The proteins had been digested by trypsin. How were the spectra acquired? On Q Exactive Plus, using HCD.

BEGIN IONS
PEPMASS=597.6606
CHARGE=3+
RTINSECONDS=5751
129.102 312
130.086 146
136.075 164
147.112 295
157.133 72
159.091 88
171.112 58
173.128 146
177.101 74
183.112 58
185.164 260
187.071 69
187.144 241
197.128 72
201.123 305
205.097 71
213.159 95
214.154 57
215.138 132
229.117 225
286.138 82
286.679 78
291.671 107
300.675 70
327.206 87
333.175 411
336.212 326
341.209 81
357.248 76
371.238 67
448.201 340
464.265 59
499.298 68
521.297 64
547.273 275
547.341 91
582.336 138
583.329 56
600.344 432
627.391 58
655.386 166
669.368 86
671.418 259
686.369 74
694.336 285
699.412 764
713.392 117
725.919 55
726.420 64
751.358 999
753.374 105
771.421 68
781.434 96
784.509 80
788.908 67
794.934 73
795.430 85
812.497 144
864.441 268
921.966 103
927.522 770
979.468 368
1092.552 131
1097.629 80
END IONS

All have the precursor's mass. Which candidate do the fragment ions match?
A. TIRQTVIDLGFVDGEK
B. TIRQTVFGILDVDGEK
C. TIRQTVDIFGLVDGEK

Option A.

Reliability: 99%
Assignments:
y1 147.112
y3 333.175
y4 448.201
y5 547.273
y6 694.336
y7 751.358
y8 864.441
y9 979.468
y10 1092.552
b2 215.138
b3 371.238
b4 499.298
b5 600.344
b5 2+ 300.675
b6 699.412
b7 812.497
b8 927.522
b8 2+ 464.265
b10 1097.629
y1-H2O 129.102
y1-NH3 130.086
b2-H2O 197.128
b5-H2O 582.336
b5-H2O 2+ 291.671
a2 187.144
a6 671.418
internal-LG 171.112
internal-TV-CO 173.128
internal-GF-CO 177.101
internal-TV-H2O 183.112
internal-VI-CO 185.164
internal-GE 187.071
internal-TV 201.123
internal-GF 205.097
internal-VI 213.159
internal-ID 229.117
internal-DLG 286.138